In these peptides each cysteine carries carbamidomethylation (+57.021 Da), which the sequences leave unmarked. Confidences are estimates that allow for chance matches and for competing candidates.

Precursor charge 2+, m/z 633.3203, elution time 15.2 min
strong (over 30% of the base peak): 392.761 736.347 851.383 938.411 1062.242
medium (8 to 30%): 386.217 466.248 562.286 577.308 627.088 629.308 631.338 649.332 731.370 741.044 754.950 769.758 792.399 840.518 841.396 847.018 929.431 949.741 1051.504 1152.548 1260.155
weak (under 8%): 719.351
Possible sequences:
1. LTLSDSSTSQAR (0.99)
Precursor error: +0.1 ppm
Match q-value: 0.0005
Labelled peaks:
m/z 562.286: y5+
m/z 649.332: y6+
m/z 736.347: y7+
m/z 851.383: y8+
m/z 938.411: y9+
m/z 1051.504: y10+
m/z 1152.548: y11+

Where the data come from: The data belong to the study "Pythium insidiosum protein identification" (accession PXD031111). This one is from Pythium sp. PV So7. Experimental condition: strain: Pi-S; material: cell-free culture filtrate; medium: Sabouraud dextrose broth; time: 7 days; treatment: 37 °C (body temperature). Proteins were proteolysed with trypsin. MS/MS acquired on Bruker Daltonics micrOTOF series.